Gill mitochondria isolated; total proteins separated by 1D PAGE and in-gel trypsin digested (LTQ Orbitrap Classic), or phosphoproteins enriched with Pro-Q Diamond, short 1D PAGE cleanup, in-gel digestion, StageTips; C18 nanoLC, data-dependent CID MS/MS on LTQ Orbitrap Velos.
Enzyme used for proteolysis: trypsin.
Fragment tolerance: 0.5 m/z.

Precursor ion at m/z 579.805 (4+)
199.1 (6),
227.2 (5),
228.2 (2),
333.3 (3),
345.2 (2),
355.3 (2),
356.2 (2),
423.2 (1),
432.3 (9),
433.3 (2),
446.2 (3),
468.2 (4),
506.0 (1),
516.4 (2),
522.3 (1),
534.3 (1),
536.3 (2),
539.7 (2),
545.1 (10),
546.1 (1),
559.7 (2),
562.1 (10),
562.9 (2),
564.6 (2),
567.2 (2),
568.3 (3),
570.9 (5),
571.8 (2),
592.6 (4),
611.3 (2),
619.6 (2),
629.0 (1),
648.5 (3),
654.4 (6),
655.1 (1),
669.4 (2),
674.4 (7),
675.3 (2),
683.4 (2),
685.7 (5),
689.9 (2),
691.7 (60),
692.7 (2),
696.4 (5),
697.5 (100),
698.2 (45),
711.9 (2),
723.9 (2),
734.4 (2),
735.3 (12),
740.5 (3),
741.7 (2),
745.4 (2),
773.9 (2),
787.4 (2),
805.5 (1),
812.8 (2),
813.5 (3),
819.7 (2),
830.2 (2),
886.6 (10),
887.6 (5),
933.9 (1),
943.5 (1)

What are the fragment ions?
199.1 (a2), 227.2 (b2), 432.3 (y4), 433.3 (y4 M+1), 545.1 (y5), 546.1 (y5 M+1), 691.7 (y19-H2O³⁺), 697.5 (y19³⁺), 735.3 (y20³⁺), 740.5 (y14²⁺), 819.7 (y16²⁺), 886.6 (b16²⁺)

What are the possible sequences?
{"LIEWHGTGGSLSKEEFISLGR": 0.99}

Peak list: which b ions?
b2 and b16.

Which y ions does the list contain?
y4, y5, y14, y16, y19 and y20.

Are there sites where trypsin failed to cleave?
Number missed: 1, directly after K13.

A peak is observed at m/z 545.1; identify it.
m/z 545.1: y5, the last 5 residues (ISLGR), charge 1+.